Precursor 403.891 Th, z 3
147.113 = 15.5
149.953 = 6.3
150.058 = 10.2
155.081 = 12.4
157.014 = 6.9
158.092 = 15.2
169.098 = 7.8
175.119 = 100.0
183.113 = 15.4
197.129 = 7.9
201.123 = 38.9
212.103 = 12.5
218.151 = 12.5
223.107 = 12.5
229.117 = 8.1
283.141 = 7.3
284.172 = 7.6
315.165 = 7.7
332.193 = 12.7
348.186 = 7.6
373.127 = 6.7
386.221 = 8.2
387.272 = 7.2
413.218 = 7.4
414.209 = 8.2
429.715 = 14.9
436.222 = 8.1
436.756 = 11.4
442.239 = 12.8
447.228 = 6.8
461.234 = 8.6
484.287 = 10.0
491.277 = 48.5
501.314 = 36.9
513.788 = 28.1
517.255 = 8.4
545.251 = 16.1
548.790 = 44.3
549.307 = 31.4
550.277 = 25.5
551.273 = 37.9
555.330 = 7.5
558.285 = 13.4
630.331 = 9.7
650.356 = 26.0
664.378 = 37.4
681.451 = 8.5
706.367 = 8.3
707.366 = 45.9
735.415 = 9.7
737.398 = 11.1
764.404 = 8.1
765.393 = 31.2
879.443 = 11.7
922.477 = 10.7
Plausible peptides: {"LDLRGPPENAK": "99%"}
Chemical formula: C52H88N16O17; Calculated mass: 1208.6513 Da; Bond coverage: 8 of 10; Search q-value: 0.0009; Source protein: Solute carrier family 36 member 2 (SLC36A2, F6RY40)
Peak annotations: y1 = 147.113 | a2 = 201.123 | y2 = 218.151 | b2 = 229.117 | y3-NH3 = 315.165 | y3 = 332.193 | internal-DLRG = 442.239 | y4 = 461.234 | y9²⁺ = 491.277 | y10²⁺ = 548.790 | b5 = 555.330 | y5 = 558.285

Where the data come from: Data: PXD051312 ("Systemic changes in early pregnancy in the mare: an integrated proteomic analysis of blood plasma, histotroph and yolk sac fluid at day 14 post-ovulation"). The biological source of the sample is Equus caballus. Protein digestion was performed with trypsin. Fragmentation | HCD.